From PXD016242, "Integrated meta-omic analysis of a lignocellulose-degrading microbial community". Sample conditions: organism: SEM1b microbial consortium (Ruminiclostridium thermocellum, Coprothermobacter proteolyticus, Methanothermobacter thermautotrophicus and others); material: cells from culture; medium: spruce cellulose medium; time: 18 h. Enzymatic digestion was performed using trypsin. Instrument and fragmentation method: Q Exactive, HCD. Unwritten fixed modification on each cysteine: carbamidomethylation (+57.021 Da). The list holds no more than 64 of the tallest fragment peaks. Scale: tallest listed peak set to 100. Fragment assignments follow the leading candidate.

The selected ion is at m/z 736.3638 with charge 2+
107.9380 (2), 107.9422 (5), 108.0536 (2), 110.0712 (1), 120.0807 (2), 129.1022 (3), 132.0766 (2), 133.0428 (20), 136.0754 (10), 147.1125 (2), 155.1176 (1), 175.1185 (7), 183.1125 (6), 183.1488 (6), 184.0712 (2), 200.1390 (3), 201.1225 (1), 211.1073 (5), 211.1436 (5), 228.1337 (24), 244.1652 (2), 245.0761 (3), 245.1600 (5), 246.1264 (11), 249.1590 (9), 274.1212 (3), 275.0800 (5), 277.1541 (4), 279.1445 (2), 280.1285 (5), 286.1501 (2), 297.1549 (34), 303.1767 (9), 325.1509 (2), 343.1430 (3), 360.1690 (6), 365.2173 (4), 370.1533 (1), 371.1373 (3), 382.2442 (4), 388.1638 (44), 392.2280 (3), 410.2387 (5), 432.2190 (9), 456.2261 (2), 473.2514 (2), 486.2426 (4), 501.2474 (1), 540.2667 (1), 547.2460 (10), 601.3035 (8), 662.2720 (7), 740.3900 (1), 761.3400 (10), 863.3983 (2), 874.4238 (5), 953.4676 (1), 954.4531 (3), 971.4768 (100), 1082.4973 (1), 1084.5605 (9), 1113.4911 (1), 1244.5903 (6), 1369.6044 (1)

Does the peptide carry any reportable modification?
No reportable modification.

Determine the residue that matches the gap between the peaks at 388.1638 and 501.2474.
Delta = 113.0836; match: leucine or isoleucine (L/I) (residue mass 113.0841).

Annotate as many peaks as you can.
175.12 y1 | 303.18 y2 | 432.22 y3 | 547.25 y4 | 662.27 y5 | 761.34 y6 | 874.42 y7 | 971.48 y8 | 486.24 y8++ | 1084.56 y9 | 1244.59 y10 | 228.13 b2 | 388.16 b3 | 501.25 b4 | 286.15 y2-NH3 | 953.47 y8-H2O | 954.45 y8-NH3 | 211.11 b2-NH3 | 370.15 b3-H2O | 371.14 b3-NH3 | 200.14 a2 | 360.17 a3 | 473.25 a4 | 183.15 int(LP-CO) | 211.14 int(LP) | 245.08 int(DE) | 246.13 int(CL-CO) | 274.12 int(CL) | 275.08 int(NC) | 540.27 int(PIVDD) | 133.04 imm C(cam)

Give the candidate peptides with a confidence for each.
#1 LNCLPIVDDEQR	high

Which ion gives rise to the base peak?
The ion y8 accounts for m/z 971.4768: the last 8 residues (PIVDDEQR), charge 1+.

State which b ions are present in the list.
b2, b3 and b4.

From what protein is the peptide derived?
IMP dehydrogenase (Cthe_0681, A3DD87, Acetivibrio thermocellus), residues 194 to 205 (shared; other genes: 1).